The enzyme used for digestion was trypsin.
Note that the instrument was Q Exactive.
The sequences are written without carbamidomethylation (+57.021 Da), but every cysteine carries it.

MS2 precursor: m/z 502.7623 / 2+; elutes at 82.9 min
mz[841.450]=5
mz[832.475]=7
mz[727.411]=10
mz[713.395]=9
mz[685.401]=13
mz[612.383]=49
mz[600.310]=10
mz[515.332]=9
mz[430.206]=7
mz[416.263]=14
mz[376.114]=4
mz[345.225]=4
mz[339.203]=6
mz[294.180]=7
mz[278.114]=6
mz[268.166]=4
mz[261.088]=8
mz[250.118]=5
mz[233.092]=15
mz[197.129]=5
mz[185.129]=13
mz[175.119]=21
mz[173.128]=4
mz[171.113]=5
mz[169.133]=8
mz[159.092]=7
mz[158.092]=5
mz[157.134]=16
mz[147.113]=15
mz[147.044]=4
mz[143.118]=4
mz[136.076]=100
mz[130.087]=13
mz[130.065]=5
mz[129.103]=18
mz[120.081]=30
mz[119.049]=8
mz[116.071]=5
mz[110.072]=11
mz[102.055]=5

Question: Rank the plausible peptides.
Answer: YNDPVAAVR (high, 99%)

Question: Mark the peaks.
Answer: immonium Y (136.076), int(VA-28) (143.118), y1-17 (158.092), int(PV-28) (169.133), int(VA) (171.113), y1 (175.119), int(PV) (197.129), a2 (250.118), b2-17 (261.088), int(PVA) (268.166), b2 (278.114), int(PVAA) (339.203), y3 (345.225), b3-17 (376.114), y4 (416.263), y5 (515.332), y6 (612.383), y7 (727.411), y8 (841.450)